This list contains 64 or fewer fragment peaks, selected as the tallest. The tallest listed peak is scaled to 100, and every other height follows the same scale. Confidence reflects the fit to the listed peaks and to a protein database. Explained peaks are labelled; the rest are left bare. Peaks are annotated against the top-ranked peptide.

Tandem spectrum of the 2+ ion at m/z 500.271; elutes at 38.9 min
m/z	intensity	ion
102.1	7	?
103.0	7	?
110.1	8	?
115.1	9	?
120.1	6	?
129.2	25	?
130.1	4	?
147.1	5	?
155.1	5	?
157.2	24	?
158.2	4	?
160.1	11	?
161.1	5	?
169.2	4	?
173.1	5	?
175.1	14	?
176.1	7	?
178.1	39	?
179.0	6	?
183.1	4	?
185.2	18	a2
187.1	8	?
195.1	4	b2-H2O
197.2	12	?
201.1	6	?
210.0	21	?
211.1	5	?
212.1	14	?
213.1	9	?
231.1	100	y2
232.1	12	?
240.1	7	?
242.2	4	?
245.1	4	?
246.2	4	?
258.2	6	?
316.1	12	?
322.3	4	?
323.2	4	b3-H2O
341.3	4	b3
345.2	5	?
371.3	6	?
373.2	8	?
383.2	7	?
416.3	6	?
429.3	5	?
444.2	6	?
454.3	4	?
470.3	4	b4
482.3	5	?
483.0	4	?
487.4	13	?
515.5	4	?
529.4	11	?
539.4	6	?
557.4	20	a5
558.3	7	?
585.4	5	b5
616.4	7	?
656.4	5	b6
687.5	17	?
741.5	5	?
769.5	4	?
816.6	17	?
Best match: VLKEDALPD (confidence 0.98)
Modifications: none; Molecular formula: C44H74N10O16; Intensity explained: 26%; Neutral mass: 998.527 Da; Stretches of unproven order: V1-K3, P8-D9

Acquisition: The proteins had been digested by trypsin. Fragmentation by HCD. Expect fragment mass errors of up to 0.5 m/z.